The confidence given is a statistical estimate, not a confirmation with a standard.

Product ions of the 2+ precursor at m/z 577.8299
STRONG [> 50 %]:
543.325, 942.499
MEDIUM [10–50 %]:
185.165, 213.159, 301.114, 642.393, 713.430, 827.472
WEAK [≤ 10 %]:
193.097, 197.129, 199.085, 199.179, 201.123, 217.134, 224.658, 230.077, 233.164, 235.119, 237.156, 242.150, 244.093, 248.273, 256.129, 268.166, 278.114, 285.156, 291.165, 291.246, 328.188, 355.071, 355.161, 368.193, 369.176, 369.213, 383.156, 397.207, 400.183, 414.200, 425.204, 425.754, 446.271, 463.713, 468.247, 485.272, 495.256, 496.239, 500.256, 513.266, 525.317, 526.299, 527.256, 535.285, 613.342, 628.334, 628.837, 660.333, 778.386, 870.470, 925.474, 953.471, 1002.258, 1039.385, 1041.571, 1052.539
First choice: LVDNAVPSALR (very strong, 99%)
Molecular formula: C50H87N15O16
Calculated monoisotopic mass: 1153.6455 Da
Error: -0.2 ppm
Share of listed intensity explained: 76%
Cleavages seen: 7 of 10
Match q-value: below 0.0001
Peak assignments:
446.271	y4
543.325	y5
642.393	y6
713.430	y7
827.472	y8
942.499	y9
1041.571	y10
213.159	b2
328.188	b3
513.266	b5
525.317	y5-H2O
526.299	y5-NH3
925.474	y9-NH3
425.204	b4-NH3
495.256	b5-H2O
496.239	b5-NH3
185.165	a2
485.272	a5
197.129	int VP
230.077	int DN
256.129	int PSA
268.166	int AVP
285.156	int NAV
301.114	int DNA
369.213	int PSAL
400.183	int VDNA

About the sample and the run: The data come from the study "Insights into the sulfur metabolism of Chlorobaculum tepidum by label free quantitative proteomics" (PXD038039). The analysed material came from Chlorobaculum tepidum TLS. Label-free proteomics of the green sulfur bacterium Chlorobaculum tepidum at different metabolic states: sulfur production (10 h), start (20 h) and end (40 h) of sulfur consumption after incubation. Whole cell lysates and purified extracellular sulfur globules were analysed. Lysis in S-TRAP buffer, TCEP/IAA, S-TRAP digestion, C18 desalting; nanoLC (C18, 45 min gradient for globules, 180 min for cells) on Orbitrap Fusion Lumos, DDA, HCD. Sample conditions: material: whole cell lysate; time: 40 hours post incubation. Protease for the digest: trypsin. Fragmentation | HCD.